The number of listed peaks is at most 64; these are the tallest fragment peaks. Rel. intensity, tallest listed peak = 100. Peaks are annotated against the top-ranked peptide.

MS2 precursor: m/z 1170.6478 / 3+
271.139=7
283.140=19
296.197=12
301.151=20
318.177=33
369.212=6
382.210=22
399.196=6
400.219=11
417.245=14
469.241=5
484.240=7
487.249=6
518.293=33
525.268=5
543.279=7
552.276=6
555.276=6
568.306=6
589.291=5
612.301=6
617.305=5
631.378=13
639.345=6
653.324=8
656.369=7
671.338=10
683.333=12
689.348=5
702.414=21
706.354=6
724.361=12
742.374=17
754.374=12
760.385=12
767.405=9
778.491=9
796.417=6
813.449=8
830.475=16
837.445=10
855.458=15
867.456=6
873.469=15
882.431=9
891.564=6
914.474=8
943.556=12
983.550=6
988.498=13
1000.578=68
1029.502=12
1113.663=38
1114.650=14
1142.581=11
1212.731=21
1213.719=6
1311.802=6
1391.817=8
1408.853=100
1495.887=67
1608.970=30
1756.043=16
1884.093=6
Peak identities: 318.177 y3+ +NGK; 417.245 y4+ +V; 518.293 y5+ +T; 631.378 y6+ +L; 702.414 y7+ +A; 830.475 y8+ +Q; 943.556 y9+ +L; 1000.578 y10+ +G; 1113.663 y11+ +L; 1212.731 y12+ +V; 1311.802 y13+ +V; 1408.853 y14+ +P; 1495.887 y15+ +S; 1608.970 y16+ +L; 1756.043 y17+ +F; 1884.093 y18+ +Q; 301.151 b3+ +AQT; 400.219 b4+ +V; 487.249 b5+ +S; 689.348 b7+ +TT; 760.385 b8+ +A; 873.469 b9+ +I; 988.498 b10+ +D; 813.449 y8-NH3+; 983.550 y10-NH3+; 1391.817 y14-NH3+; 283.140 b3-H2O+; 382.210 b4-H2O+; 469.241 b5-H2O+; 671.338 b7-H2O+; 742.374 b8-H2O+; 855.458 b9-H2O+; 271.139 int AAQ; 296.197 int PVV; 369.212 int PTVA
Top candidate: AQTVSTTAIDPTVAAGAAQFLSPVVLGLQALTVNGK
Est. probability: 99%
Modified residues: none | Chemical formula: C156H261N41O50 | Theoretical neutral mass: 3508.9141 Da | Error: +2.1 ppm | Bond coverage: 23 of 35 | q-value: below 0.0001 | Precursor neutral mass: 3508.922 Da | Residues whose order the peaks leave open: A1-T3, P11-A18, N34-K36

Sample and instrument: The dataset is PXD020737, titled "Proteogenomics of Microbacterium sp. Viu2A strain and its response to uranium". In terms of species, the sample is from Microbacterium sp. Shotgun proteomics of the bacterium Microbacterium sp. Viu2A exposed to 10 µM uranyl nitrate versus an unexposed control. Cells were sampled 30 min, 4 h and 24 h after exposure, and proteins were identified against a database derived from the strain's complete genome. The sample: strain: Viu2A. The sample was digested using trypsin. Recorded on Q Exactive HF.